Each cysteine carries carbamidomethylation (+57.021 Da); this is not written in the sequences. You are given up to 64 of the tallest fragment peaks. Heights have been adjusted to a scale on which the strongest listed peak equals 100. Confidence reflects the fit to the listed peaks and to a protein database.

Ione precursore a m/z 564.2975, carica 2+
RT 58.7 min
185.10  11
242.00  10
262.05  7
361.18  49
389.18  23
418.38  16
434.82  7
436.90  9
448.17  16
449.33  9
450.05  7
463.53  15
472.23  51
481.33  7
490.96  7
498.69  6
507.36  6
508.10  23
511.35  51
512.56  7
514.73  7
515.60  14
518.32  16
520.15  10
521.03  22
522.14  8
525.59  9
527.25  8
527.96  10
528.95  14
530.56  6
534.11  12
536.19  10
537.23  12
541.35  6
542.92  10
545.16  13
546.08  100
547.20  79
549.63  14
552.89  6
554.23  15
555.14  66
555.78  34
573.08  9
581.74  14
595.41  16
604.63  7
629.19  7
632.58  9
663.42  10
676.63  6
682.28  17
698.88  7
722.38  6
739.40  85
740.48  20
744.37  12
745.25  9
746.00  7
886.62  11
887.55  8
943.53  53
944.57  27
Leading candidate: LAGFGSFSVSR
Match confidence: 99%
Runners-up: none found
Modified residues: none | Formula: C51H78N14O15 | Precursor error: +3.0 ppm | Matched intensity: 40% | Bond coverage: 8 of 10
Ion assignments:
185.10  11 "b2"
242.00  10 "b3"
262.05  7 "y2"
361.18  49 "y3"
389.18  23 "b4"
418.38  16 "unknown"
434.82  7 "y8-H2O++"
436.90  9 "unknown"
448.17  16 "y4"
449.33  9 "unknown"
450.05  7 "unknown"
463.53  15 "unknown"
472.23  51 "y9++"
481.33  7 "unknown"
490.96  7 "unknown"
498.69  6 "y10-H2O++"
507.36  6 "unknown"
508.10  23 "unknown"
511.35  51 "unknown"
512.56  7 "unknown"
514.73  7 "unknown"
515.60  14 "unknown"
518.32  16 "unknown"
520.15  10 "unknown"
521.03  22 "unknown"
522.14  8 "unknown"
525.59  9 "unknown"
527.25  8 "unknown"
527.96  10 "unknown"
528.95  14 "unknown"
530.56  6 "unknown"
534.11  12 "unknown"
536.19  10 "unknown"
537.23  12 "unknown"
541.35  6 "unknown"
542.92  10 "unknown"
545.16  13 "unknown"
546.08  100 "unknown"
547.20  79 "unknown"
549.63  14 "unknown"
552.89  6 "unknown"
554.23  15 "unknown"
555.14  66 "parent-H2O++"
555.78  34 "unknown"
573.08  9 "unknown"
581.74  14 "unknown"
595.41  16 "y5"
604.63  7 "unknown"
629.19  7 "unknown"
632.58  9 "unknown"
663.42  10 "unknown"
676.63  6 "unknown"
682.28  17 "y6"
698.88  7 "unknown"
722.38  6 "y7-NH3"
739.40  85 "y7"
740.48  20 "y7 isotope"
744.37  12 "unknown"
745.25  9 "unknown"
746.00  7 "unknown"
886.62  11 "unknown"
887.55  8 "unknown"
943.53  53 "y9"
944.57  27 "y9 isotope"

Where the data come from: Digestion protease: trypsin. Spectra from LTQ Orbitrap Elite. Fragment tolerance: 0.5 m/z.